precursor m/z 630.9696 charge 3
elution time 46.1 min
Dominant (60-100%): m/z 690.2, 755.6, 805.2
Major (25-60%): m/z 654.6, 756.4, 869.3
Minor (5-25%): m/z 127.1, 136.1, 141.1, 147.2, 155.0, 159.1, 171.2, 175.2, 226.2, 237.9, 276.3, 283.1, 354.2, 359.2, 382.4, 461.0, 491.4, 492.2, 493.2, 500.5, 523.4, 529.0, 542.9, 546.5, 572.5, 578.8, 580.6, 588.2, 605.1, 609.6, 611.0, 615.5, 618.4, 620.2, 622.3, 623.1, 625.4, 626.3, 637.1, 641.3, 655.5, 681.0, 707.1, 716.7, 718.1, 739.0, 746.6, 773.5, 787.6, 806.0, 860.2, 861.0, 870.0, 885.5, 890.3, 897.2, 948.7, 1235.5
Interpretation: GPQVMAGYWNRPEETR (confidence 0.99)
Modified residues: none | Elemental formula: C82H123N25O25S | Calculated mass: 1889.8843 Da | Matched intensity: 53% | Bond coverage: 9 of 15 | Neutral mass: 1889.887 Da | Stretches of unproven order: G1-P2, Y8-N10, R11-E14
Peak annotations: 175.2: y1 +R; 276.3: y2 +T; 787.6: y6; 654.6: y10^2; 690.2: y11^2 +A; 755.6: y12^2 +M; 805.2: y13^2 +V; 869.3: y14^2 +Q; 155.0: b2 +GP; 283.1: b3 +Q; 382.4: b4 +V; 641.3: b7 +MAG; 681.0: y11-H2O^2; 746.6: y12-H2O^2; 127.1: a2; 354.2: a4; 622.3: b11-H2O^2 or b11-NH3^2; 625.4: precursor-H2O^3; 136.1: imm. Y; 159.1: imm. W

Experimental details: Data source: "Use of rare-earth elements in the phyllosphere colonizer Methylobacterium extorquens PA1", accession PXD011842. Source species: Methylorubrum extorquens PA1. The sample: strain: PA1; material: bacterial cells; setting: in planta (Arabidopsis thaliana phyllosphere). Digestion enzyme: trypsin. Acquisition: HCD on Orbitrap Fusion. Fragment m/z values are accurate only to about 0.5.